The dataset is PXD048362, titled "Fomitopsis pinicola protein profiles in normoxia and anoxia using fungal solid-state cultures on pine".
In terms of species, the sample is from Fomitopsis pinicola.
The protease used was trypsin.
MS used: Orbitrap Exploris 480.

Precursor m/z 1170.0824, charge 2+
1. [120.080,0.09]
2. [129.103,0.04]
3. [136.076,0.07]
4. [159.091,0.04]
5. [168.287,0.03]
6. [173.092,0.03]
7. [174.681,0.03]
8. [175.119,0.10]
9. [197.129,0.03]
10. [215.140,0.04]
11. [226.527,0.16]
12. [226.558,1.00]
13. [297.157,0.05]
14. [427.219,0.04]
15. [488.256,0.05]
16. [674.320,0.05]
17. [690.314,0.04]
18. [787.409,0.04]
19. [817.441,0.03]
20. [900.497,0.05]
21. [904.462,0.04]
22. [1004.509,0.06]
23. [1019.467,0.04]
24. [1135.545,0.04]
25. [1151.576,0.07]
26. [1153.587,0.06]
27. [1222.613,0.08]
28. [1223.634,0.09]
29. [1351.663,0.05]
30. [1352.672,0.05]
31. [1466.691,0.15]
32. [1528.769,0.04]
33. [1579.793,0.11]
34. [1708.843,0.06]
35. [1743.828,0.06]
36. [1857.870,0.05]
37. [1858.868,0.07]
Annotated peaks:
m/z 120.080: imm(F)
m/z 136.076: imm(Y)
m/z 159.091: imm(W)
m/z 175.119: y1
m/z 427.219: int PTLD
m/z 1004.509: y8
m/z 1151.576: y9
m/z 1222.613: y10
m/z 1351.663: y11
m/z 1352.672: y11 13C
m/z 1466.691: y12
m/z 1579.793: y13
m/z 1857.870: y15
m/z 1858.868: y15 13C
Suggested sequence: IGPTLDYLDEAFTSENWIVR (highly likely, 90%)
PTMs: none | Formula: C107H159N25O34 | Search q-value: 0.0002 | Order taken from the database: I1-L5, D6-Y7, T13-V19